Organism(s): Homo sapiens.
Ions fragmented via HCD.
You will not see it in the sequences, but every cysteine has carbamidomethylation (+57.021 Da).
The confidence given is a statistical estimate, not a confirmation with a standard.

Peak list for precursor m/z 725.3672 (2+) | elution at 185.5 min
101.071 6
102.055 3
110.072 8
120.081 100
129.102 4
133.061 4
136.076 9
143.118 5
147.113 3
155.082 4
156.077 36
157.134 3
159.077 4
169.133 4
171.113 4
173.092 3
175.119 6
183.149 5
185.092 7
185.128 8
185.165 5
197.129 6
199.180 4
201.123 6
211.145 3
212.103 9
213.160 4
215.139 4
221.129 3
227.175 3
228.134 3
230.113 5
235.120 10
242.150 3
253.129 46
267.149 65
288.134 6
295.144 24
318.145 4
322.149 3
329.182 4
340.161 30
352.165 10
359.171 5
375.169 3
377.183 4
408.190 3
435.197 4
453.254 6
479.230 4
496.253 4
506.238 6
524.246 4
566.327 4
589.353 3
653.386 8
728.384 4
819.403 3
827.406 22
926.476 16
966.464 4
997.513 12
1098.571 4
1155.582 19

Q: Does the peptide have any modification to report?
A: No reportable modification.

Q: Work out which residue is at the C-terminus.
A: Residue: histidine (H).

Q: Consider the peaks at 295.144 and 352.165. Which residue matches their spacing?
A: With a residue mass of 57.021, glycine (G) matches the gap of 57.021.

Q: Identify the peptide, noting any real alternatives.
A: FFGTAVTCLLSPH
P(correct): 99%

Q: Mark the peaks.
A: imm. H 110.072 | imm. F 120.081 | internal-AV-CO 143.118 | internal-TA-H2O 155.082 | y1 156.077 | internal-GT 159.077 | internal-AV 171.113 | internal-TA 173.092 | internal-SP 185.092 | internal-LL-CO 199.180 | internal-VT 201.123 | internal-GTA-H2O 212.103 | internal-LL 227.175 | internal-GTA 230.113 | y2-H2O 235.120 | y2 253.129 | a2 267.149 | b2 295.144 | y3-H2O 322.149 | internal-GTAV 329.182 | y3 340.161 | b3 352.165 | internal-TCL 375.169 | internal-FGTA 377.183 | a5 496.253 | b5-H2O 506.238 | b5 524.246 | y5 566.327 | y7 827.406 | y8 926.476 | y9 997.513 | y11 1155.582